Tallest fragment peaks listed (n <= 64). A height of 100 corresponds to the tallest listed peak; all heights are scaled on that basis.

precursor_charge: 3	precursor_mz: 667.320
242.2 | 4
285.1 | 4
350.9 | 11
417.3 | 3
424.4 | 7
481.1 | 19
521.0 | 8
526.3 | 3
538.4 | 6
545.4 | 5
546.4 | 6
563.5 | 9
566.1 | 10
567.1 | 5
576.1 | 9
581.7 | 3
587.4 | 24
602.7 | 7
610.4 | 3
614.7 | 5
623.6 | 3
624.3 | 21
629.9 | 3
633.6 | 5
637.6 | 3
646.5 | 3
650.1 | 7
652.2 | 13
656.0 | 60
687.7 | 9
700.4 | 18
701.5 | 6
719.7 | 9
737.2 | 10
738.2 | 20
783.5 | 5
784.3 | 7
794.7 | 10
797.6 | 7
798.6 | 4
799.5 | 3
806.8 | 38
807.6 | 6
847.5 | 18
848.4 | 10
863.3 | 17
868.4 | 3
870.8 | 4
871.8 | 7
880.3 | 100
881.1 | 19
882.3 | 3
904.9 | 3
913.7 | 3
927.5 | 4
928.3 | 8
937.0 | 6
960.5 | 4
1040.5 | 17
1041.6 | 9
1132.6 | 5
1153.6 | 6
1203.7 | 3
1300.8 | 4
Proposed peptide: LQFHD[Carbamidomethyl]VAGDIFHQQC[Carbamidomethyl]K (medium); alternatively LQFH[Carbamidomethyl]DVAGDIFHQQC[Carbamidomethyl]K (very low)
The fragments leave the site open.
From protein: Glucose-6-phosphate 1-dehydrogenase (G6PD, P11413)
Protein positions: 371-386
Assigned peaks under the best match:
  563.5 y4
  700.4 y5
  350.9 y5^2
  847.5 y6
  424.4 y6^2
  960.5 y7
  481.1 y7^2
  1132.6 y9
  1203.7 y10
  602.7 y10^2
  652.2 y11^2
  738.2 y12^2
  806.8 y13^2
  880.3 y14^2
  587.4 y14^3
  242.2 b2
  526.3 b4
  868.4 b7
  1040.5 b9
  521.0 b9^2
  1153.6 b10
  1300.8 b11
  719.7 b12^2
  783.5 b13^2
  927.5 b15^2
  417.3 y3-H2O
  546.4 y4-NH3
  701.5 y5 13C
  848.4 y6 13C
  1041.6 b9 13C

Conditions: Taxon: Homo sapiens. Experimental condition: genotype: G6PD site-specific acetyl-lysine K89; extract: in-gel trypsin digest of G6PD band. Digestion was done with trypsin. Instrument = LTQ Orbitrap; fragmentation = CID. Fragment tolerance: 0.5 m/z.